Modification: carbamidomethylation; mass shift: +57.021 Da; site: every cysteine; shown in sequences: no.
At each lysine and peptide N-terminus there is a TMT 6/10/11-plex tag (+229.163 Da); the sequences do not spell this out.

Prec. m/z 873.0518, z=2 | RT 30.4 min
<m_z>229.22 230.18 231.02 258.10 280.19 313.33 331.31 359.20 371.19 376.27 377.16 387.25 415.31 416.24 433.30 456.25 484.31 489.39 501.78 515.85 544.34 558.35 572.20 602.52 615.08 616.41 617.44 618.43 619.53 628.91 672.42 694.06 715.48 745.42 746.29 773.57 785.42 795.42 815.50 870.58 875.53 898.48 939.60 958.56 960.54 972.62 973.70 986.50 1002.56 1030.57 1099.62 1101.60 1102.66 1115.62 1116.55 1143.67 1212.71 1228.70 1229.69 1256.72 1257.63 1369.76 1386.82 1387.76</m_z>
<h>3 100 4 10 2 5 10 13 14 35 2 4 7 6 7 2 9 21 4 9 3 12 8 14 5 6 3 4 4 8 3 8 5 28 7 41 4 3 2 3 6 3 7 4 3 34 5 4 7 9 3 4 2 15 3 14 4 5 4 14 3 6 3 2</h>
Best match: EGKPCIIIK (prob. 99%)
PTMs: only the fixed ones
Elemental formula: C71[13C]12H144N15[15N]3O19S
Precursor error: +0.1 ppm
Cleavages seen: 8 of 8
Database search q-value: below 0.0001
From protein: Sodium/potassium-transporting ATPase subunit beta-1 (Atp1b1, P14094)
Protein positions: 171-179
Protein's organism: Mus musculus
Peaks accounted for: {"331.31": "a1", "359.20": "b1", "376.27": "y1", "377.16": "y1 iso1", "416.24": "b2", "489.39": "y2", "515.85": "b5++", "602.52": "y3", "694.06": "y8++", "715.48": "y4", "745.42": "a3", "773.57": "b3", "870.58": "b4", "875.53": "y5", "972.62": "y6", "973.70": "y6 iso1", "1002.56": "a5", "1030.57": "b5", "1115.62": "a6", "1143.67": "b6", "1256.72": "b7", "1257.63": "b7 iso1", "1369.76": "b8", "1386.82": "y8", "1387.76": "y8 iso1"}

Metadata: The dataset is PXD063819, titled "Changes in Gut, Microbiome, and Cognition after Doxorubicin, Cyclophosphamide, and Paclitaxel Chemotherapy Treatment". Biological source: Mus musculus. The digesting enzyme was trypsin. Measurements were performed with Orbitrap Eclipse as the instrument. Fragment m/z values are accurate only to about 0.5.